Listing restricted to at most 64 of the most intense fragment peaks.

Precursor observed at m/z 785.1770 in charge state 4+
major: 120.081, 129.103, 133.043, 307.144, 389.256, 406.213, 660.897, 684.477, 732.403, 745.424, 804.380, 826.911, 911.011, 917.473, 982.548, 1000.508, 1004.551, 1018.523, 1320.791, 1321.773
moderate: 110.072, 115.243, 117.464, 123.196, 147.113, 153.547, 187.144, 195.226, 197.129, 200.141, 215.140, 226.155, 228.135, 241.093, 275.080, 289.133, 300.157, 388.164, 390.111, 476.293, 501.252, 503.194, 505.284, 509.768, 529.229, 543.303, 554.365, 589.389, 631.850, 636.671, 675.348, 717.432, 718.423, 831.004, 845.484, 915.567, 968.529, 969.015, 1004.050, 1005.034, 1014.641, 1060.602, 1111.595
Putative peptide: KFLDGNELTLADC[Carbamidomethyl]NLLPKLHIVQVVC[Carbamidomethyl]K, 0.99
Modifications: carbamidomethylation on C13 and carbamidomethylation on C26
Elemental formula: C140H233N37O40S2
Precursor error: +0.4 ppm
Bonds covered: 18 of 26
Taxon: Homo sapiens
Fragment annotation: imm H = 110.07, imm F = 120.08, y1-H2O = 129.10, imm C(cam) = 133.04, y1 = 147.11, int. LT-CO = 187.14, int. LT-H2O = 197.13, int. NL-CO = 200.14, int. LT = 215.14, int. PK = 226.16, int. NL = 228.14, int. C[Carbamidomethyl]N = 275.08, y2-H2O = 289.13, int. LAD = 300.16, y2 = 307.14, int. C[Carbamidomethyl]NL = 388.16, b3 = 389.26, int. DC[Carbamidomethyl]N = 390.11, y3 = 406.21, b9-NH3 2+ = 501.25, int. DC[Carbamidomethyl]NL = 503.19, y4 = 505.28, b9 2+ = 509.77, b5-H2O = 543.30, y11 2+ = 660.90, b6 = 675.35, y12 2+ = 717.43, y6 = 732.40, b7 = 804.38, y14 2+ = 831.00, y7 = 845.48, y15 2+ = 911.01, b8 = 917.47, y16 2+ = 968.53, y8 = 982.55, b9-H2O = 1000.51, y17 2+ = 1004.05, y17 2+ isotope = 1004.55, b9 = 1018.52, y18 2+ = 1060.60, y11 = 1320.79

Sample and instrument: Sample origin: Homo sapiens. Recorded for this sample: material: peripheral blood mononuclear cells; treatment: inflammatory stimulation plus dexamethasone; extract: cytoplasmic proteins. Digestion enzyme: trypsin. Note that fragmentation was by HCD.